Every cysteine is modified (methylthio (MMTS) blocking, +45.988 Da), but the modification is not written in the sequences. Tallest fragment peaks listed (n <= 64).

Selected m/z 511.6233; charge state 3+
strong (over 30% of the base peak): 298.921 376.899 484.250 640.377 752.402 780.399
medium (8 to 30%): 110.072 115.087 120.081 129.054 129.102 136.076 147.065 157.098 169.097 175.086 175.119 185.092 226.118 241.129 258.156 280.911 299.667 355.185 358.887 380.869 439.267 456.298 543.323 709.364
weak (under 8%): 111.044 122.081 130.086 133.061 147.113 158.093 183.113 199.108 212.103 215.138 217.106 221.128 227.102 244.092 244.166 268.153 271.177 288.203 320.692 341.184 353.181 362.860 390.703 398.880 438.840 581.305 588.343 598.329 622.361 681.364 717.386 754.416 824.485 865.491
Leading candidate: TRPEPQALPSPAIR
Assignment confidence: firm, 99%
Modifications: none | Calculated monoisotopic mass: 1531.8471 Da | Error: +0.6 ppm | Backbone bonds with an ion: 10 of 13 | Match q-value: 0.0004 | From protein: Probable ATP-dependent RNA helicase DDX17 (DDX17, Q92841) | Location: 55-68 | Species: Homo sapiens | Precursor neutral mass: 1531.848 Da
Fragment matches: 157.098 [int. PS-CO], 158.093 [y1-NH3], 169.097 [int. PA], 175.119 [y1], 185.092 [int. PS], 199.108 [int. PE-CO], 226.118 [int. PQ], 227.102 [int. PE], 241.129 [b2-NH3], 258.156 [b2], 271.177 [y2-NH3], 288.203 [y2], 320.692 [y6^2], 353.181 [int. PSPA], 355.185 [b6^2], 390.703 [b7^2], 439.267 [y4-NH3], 456.298 [y4], 484.250 [b4], 543.323 [y5], 581.305 [b5], 622.361 [y6-H2O], 640.377 [y6], 681.364 [a6], 709.364 [b6], 752.402 [a7], 780.399 [b7]

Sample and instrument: Derived from Homo sapiens. Recorded for this sample: material: nuclear extract of leukemia cells; treatment: anti-BRD4 pull-down; extract: BRD4 immunopurification, on-bead digest. Peptides were generated by digestion with trypsin. Fragment spectra were generated by HCD and measured on Q Exactive.